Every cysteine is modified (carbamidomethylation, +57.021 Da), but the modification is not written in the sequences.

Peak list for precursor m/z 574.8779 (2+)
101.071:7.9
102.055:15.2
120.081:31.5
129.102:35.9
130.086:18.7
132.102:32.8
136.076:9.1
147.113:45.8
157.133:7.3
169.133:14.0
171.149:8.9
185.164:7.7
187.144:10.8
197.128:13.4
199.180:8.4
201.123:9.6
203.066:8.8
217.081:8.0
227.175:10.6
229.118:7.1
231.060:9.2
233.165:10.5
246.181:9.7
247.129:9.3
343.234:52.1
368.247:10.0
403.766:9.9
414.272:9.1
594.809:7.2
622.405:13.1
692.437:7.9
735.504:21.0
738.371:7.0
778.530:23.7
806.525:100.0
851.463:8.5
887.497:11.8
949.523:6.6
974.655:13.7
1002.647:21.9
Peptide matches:
1) LRLPAALAPVK, probability 99%
Modified residues: none | Elemental formula: C54H97N15O12 | Precursor mass error: -2.5 ppm | Intensity explained: 58% | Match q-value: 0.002 | Species: Bacteroides intestinalis | Measured neutral mass: 1147.741 Da | Termini: one end was not made by the enzyme | Residues whose order the peaks leave open: L1-A6
Interpreted peaks: [(147.113, "y1+"), (246.181, "y2+"), (343.234, "y3+"), (414.272, "y4+"), (622.405, "b6+"), (368.247, "b7++"), (806.525, "b8+"), (403.766, "b8++"), (1002.647, "b10+"), (129.102, "y1-H2O+"), (130.086, "y1-NH3+"), (778.530, "a8+"), (974.655, "a10+"), (169.133, "int. PV-CO"), (197.128, "int. PV")]

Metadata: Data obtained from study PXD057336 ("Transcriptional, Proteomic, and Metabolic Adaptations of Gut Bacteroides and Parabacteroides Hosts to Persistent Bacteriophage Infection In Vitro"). Proteins were digested with trypsin. These are HCD spectra acquired on Orbitrap Exploris 480.